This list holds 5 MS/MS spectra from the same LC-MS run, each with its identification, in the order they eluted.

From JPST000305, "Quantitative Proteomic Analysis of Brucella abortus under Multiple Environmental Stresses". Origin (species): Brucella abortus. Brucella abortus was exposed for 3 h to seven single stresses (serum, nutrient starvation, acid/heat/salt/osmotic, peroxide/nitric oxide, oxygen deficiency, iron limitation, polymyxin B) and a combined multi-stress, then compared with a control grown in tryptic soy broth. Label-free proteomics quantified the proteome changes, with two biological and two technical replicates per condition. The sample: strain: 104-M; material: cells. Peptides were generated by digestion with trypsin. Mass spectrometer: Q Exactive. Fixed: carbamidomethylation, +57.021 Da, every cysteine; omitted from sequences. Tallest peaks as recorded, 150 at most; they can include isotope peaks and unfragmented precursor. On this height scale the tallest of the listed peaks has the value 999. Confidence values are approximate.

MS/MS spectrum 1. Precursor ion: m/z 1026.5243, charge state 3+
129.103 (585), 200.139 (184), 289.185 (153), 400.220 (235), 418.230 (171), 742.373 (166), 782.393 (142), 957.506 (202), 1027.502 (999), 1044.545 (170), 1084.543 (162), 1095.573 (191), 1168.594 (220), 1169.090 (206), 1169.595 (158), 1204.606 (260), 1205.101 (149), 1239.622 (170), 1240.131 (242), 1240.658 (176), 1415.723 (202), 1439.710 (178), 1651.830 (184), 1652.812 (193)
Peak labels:
y3	289.19
y4	418.23
y14	1415.72
y16	1651.83
y23²⁺	1168.59
y25²⁺	1239.62
y29²⁺	1439.71
b2	200.14
b4	400.22
b8	742.37
b16²⁺	782.39
y1-H2O	129.10
y23²⁺ iso1	1169.09
y23²⁺ iso2	1169.60
y25²⁺ iso1	1240.13
Suggested sequence: AKAEAEAAGINAETVHVENQSAAQGIVEAAK
Estimated confidence: 90%
Not ruled out: none in contention
Residues the ladder does not order: A1-K2, A3-E4, A5-E6, G9-V15, E18-V27, A29-K31

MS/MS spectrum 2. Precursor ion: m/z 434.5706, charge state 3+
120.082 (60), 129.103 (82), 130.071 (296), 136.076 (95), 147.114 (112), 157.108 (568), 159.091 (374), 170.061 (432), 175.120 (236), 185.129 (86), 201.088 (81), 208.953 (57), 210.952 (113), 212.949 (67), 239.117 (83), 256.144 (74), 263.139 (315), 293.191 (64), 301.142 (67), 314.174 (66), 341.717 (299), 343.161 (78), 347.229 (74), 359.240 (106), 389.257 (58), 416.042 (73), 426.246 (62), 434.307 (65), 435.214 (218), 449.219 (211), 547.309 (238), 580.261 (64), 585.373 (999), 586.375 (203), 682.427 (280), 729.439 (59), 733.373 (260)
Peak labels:
y1	147.11
y3	347.23
y5	547.31
y7	733.37
b2	185.13
b3	314.17
y1-H2O	129.10
Suggested sequence: ALEAALGEAESIK
Estimated confidence: 90%
Not ruled out: none in contention
Residues the ladder does not order: A1-L2, A4-L6, G7-E8, A9-E10, S11-I12

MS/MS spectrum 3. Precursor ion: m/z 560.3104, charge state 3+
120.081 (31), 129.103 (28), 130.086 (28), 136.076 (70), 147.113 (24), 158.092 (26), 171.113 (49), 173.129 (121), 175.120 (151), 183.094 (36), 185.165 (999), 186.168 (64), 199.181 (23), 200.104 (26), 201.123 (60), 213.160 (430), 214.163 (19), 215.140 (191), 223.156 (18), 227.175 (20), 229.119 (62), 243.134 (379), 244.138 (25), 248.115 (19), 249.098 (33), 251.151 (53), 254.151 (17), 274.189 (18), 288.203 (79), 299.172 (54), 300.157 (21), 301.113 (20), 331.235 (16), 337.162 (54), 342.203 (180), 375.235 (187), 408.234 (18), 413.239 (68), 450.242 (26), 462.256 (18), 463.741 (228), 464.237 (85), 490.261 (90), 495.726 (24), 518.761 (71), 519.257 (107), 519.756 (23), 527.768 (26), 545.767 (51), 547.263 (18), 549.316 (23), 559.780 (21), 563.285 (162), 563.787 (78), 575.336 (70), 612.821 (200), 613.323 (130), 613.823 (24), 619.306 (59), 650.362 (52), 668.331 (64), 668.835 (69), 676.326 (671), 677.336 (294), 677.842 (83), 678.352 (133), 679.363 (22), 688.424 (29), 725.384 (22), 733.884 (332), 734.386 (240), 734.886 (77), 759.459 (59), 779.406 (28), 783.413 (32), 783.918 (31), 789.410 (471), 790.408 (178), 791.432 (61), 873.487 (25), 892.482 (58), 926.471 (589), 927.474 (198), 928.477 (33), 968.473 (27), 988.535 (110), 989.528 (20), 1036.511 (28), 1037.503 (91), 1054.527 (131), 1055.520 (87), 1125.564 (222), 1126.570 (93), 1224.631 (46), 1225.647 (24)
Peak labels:
y1	175.12
y2	274.19
y3	375.24
y4	490.26
y5	619.31
y6	676.33
y7	789.41
y8	926.47
y8²⁺	463.74
y9	1054.53
y9²⁺	527.77
y10	1125.56
y10²⁺	563.29
y11	1224.63
y11²⁺	612.82
y13²⁺	733.88
y14²⁺	783.41
b2	213.16
y1-NH3	158.09
y9-H2O	1036.51
y9-NH3	1037.50
y9-H2O²⁺	518.76
y9-NH3²⁺	519.26
y12-H2O²⁺	668.33
y12-NH3²⁺	668.84
b8-NH3	873.49
a2	185.17
int VA	171.11
int TV-CO	173.13
int AQ	200.10
int TV	201.12
int LE-CO	215.14
int HL-CO	223.16
int EV	229.12
int LE	243.13
int HL	251.15
int VAQ	299.17
int EVA	300.16
int AQH	337.16
int VLE	342.20
int LEVA	413.24
a2 iso1	186.17
b2 iso1	214.16
int LE iso1	244.14
y9-NH3²⁺ iso1	519.76
y10²⁺ iso1	563.79
y11²⁺ iso1	613.32
y11²⁺ iso2	613.82
y6 iso1	677.34
y13²⁺ iso1	734.39
y13²⁺ iso2	734.89
y14²⁺ iso1	783.92
y7 iso1	790.41
y8 iso1	927.47
y8 iso2	928.48
y10 iso1	1126.57
Suggested sequence: LVLEVAQHLGEDTVR
Estimated confidence: 99%
Not ruled out: none in contention
Residues the ladder does not order: L3-E4

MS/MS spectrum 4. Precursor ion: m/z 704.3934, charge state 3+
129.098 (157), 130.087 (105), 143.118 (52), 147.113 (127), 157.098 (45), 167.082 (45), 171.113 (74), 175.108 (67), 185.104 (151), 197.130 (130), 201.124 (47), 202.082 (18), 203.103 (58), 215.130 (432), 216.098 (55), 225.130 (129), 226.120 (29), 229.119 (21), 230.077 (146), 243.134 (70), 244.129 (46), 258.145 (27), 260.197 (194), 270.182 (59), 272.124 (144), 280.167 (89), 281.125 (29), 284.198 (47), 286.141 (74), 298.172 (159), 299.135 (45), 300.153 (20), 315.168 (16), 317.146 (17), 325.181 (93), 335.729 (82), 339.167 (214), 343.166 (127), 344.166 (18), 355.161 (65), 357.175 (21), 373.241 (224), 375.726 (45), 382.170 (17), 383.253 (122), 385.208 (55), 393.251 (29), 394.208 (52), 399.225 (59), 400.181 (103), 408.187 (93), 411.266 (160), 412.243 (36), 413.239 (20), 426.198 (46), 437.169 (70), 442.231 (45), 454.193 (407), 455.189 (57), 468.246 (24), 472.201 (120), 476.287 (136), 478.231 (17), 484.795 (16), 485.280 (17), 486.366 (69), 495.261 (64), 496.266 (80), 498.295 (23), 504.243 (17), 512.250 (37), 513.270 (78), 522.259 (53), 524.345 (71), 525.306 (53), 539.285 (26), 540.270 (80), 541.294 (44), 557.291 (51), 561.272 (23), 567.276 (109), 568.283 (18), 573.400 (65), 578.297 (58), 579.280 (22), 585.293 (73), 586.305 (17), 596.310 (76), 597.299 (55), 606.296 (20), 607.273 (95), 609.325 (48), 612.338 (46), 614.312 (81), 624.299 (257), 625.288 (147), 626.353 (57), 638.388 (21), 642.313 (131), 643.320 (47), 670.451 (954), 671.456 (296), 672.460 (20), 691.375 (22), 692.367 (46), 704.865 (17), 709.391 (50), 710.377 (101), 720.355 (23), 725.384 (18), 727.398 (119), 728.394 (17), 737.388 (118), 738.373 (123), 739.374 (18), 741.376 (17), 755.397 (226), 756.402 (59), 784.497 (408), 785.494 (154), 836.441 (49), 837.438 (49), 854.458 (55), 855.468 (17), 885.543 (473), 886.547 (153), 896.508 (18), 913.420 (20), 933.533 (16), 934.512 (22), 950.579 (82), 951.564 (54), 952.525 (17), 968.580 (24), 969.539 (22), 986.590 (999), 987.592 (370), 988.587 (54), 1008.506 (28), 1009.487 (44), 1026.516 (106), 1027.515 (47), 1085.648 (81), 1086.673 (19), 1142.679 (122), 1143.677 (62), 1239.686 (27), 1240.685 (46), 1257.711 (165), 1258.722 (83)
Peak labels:
y1	147.11
y2	260.20
y4	486.37
y5	573.40
y6	670.45
y6²⁺	335.73
y7	784.50
y8	885.54
y9	986.59
y10	1085.65
y11	1142.68
y12	1257.71
b2	243.13
b3	357.18
b4	472.20
b5	585.29
b6	642.31
b7	755.40
b8	854.46
b10	1026.52
y1-NH3	130.09
y9-H2O	968.58
y9-H2O²⁺	484.80
y9-NH3²⁺	485.28
y12-H2O	1239.69
y12-NH3	1240.69
b3-H2O	339.17
b4-H2O	454.19
b5-H2O	567.28
b6-H2O	624.30
b6-NH3	625.29
b7-H2O	737.39
b7-NH3	738.37
b10-H2O	1008.51
b10-NH3	1009.49
a5	557.29
a6	614.31
a7	727.40
int LG-CO	143.12
int GV	157.10
int LG	171.11
int TT-CO	175.11
int VT	201.12
int ND-CO	202.08
int TT	203.10
int TN	216.10
int DL	229.12
int ND	230.08
int GVT	258.15
int GLV	270.18
int VDG	272.12
int NPS-H2O	281.13
int LGL	284.20
int DLG	286.14
int NPS	299.14
int TTN	317.15
int GLVD	385.21
int DLGL	399.23
int NDLG	400.18
int PSLIL	524.35
b5-H2O iso1	568.28
b6 iso1	643.32
y6 iso1	671.46
y6 iso2	672.46
a7 iso1	728.39
b7-NH3 iso1	739.37
b7 iso1	756.40
y7 iso1	785.49
b8 iso1	855.47
y8 iso1	886.55
y9 iso1	987.59
y9 iso2	988.59
b10 iso1	1027.52
y11 iso1	1143.68
y12 iso1	1258.72
Suggested sequence: ELNDLGLVDGVTTNPSLILK
Estimated confidence: 99%
Not ruled out: none in contention
Residues the ladder does not order: E1-L2

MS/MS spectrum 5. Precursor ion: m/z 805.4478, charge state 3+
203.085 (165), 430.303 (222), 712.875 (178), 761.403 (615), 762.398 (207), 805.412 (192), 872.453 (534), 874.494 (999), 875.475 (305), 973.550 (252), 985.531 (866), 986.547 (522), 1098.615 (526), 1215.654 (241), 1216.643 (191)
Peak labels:
y4	430.30
y7	761.40
y8	874.49
y9	973.55
y12	1215.65
b8	872.45
b9	985.53
b10	1098.62
b14-NH3²⁺	712.88
int AM	203.09
Suggested sequence: KAMLEDIAILTGGQVISEDLGIK
Estimated confidence: 90%
Not ruled out: none in contention
Residues the ladder does not order: K1-A8, G12-Q14, S17-D19, L20-K23